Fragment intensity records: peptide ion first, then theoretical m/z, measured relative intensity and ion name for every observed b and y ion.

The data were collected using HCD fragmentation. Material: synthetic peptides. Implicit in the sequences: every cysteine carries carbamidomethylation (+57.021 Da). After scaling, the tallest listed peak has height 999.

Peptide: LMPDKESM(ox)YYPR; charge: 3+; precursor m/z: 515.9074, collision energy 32
651.295 : 999 (y10(2+))
545.255 : 320 (y8(2+))
272.172 : 316 (y2)
602.769 : 291 (y9(2+))
832.366 : 211 (y6)
598.298 : 203 (y4)
961.408 : 201 (y7)
245.132 : 186 (b2)
435.235 : 133 (y3)
175.119 : 104 (y1)
1204.530 : 58 (y9)
1089.503 : 57 (y8)
373.171 : 51 (y5(2+))
801.381 : 51 (b7)
745.334 : 45 (y5)
716.815 : 27 (y11(2+))
342.185 : 13 (b3)

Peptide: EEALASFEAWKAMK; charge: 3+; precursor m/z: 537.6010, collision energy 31
584.795 : 999 (y10(2+))
549.276 : 616 (y9(2+))
734.402 : 396 (y6)
863.444 : 336 (y7)
505.760 : 270 (y8(2+))
663.365 : 203 (y5)
641.337 : 182 (y11(2+))
147.113 : 172 (y1)
676.855 : 154 (y12(2+))
1010.513 : 154 (y8)
1097.545 : 143 (y9)
259.092 : 121 (b2)
349.190 : 116 (y3)
477.285 : 95 (y4)
1168.582 : 88 (y10)
278.153 : 74 (y2)
330.130 : 64 (b3)
432.226 : 59 (y7(2+))
367.705 : 16 (y6(2+))
332.186 : 10 (y5(2+))

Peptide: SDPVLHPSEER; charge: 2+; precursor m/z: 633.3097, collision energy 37
617.289 : 999 (y5)
754.348 : 414 (y6)
867.432 : 262 (y7)
300.119 : 195 (b3)
304.162 : 187 (y2)
532.280 : 155 (y9(2+))
399.187 : 128 (b4)
377.678 : 112 (y6(2+))
175.119 : 111 (y1)
966.500 : 61 (y8)
512.271 : 59 (b5)
1063.553 : 52 (y9)
520.236 : 51 (y4)
434.220 : 37 (y7(2+))
203.066 : 34 (b2)
309.148 : 23 (y5(2+))
649.330 : 21 (b6)
483.754 : 20 (y8(2+))
433.204 : 12 (y3)
589.794 : 6 (y10(2+))
962.458 : 2 (b9)
746.383 : 1 (b7)
1091.500 : 1 (b10)

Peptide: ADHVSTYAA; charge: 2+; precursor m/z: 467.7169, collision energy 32
161.092 : 999 (y2)
324.130 : 636 (b3)
423.193 : 617 (b8(2+))
423.199 : 617 (b4)
611.278 : 473 (b6)
774.342 : 469 (b7)
510.231 : 207 (b5)
845.379 : 192 (b8)
387.674 : 30 (b7(2+))